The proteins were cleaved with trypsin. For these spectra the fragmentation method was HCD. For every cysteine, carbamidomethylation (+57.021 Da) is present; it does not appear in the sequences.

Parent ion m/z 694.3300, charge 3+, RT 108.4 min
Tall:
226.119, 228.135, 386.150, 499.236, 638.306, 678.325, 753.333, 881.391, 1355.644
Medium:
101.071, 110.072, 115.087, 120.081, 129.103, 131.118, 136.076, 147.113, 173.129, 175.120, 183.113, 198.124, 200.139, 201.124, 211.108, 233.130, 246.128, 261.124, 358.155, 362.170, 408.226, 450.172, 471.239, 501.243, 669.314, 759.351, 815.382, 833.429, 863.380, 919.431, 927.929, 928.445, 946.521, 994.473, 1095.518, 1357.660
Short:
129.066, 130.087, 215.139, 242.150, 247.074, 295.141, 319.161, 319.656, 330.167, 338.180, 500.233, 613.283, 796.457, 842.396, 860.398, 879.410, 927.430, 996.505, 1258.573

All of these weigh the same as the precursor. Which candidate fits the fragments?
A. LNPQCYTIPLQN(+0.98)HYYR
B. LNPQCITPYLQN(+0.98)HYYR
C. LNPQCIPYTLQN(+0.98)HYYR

LNPQCIPYTLQN(+0.98)HYYR (C).

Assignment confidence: fairly high, 90%
What each peak is: y5 at 753.333; internal PQ at 226.119; y10 at 1355.644; internal PQC at 386.150; y4 at 638.306; y6 at 881.391; y10²⁺ at 678.325; internal PQCI at 499.236; b2 at 228.135; imm Y at 136.076; y3 at 501.243; y7 at 994.473; imm Q at 101.071; y8 at 1095.518; b2-NH3 at 211.108; internal PY-CO at 233.130; a2 at 200.139; internal PQ-CO at 198.124; y10-H2O²⁺ at 669.314; y1 at 175.120; imm H at 110.072; internal PYT at 362.170; internal PY at 261.124; y14²⁺ isotope at 927.929; internal PQCIPY at 759.351; internal TL at 215.139; y2 at 338.180; b5 at 613.283; y9 at 1258.573; internal LQ at 242.150; y14²⁺ at 927.430; y4²⁺ at 319.656